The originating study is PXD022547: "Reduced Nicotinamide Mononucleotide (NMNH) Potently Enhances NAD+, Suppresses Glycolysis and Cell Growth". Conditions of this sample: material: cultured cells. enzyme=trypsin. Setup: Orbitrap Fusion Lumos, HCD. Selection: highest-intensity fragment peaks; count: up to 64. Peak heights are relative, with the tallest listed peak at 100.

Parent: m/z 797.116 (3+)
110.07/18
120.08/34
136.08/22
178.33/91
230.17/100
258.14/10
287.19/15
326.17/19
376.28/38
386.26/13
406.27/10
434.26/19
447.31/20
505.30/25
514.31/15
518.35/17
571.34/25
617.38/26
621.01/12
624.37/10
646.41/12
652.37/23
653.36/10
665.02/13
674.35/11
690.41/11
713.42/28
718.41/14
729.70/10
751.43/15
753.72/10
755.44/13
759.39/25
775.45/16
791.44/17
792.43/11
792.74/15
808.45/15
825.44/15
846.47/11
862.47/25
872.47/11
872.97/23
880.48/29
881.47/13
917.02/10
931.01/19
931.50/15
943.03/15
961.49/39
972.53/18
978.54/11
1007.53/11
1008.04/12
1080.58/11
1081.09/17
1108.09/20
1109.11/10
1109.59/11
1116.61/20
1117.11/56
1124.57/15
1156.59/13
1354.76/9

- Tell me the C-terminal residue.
  Lysine, i.e. K.

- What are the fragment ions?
  120.08 = imm(F), 230.17 = cleaved tag, 287.19 = b1, 376.28 = y1, 406.27 = a2, 434.26 = b2, 447.31 = y2, 505.30 = b3, 518.35 = y3, 617.38 = y7++, 646.41 = y4, 652.37 = b4, 751.43 = b5, 755.44 = y9++, 775.45 = y5, 791.44 = parent-NH3+++, 862.47 = b6-H2O, 872.47 = b11++, 872.97 = b11++ iso1, 880.48 = b6, 943.03 = y12++, 978.54 = y13++, 1007.53 = b14++, 1156.59 = b8

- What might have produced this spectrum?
  1. [TMT6plex]-GFAFVEFETK[TMT6plex]EQAAK[TMT6plex] [99%]

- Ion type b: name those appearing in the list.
  b1, b2, b3, b4, b5, b6, b8, b11 and b14.

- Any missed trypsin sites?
  The enzyme failed to cut after K10, giving a count of 1.

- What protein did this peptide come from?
  La-related protein 7 (LARP7, Q4G0J3), residues 167 to 181.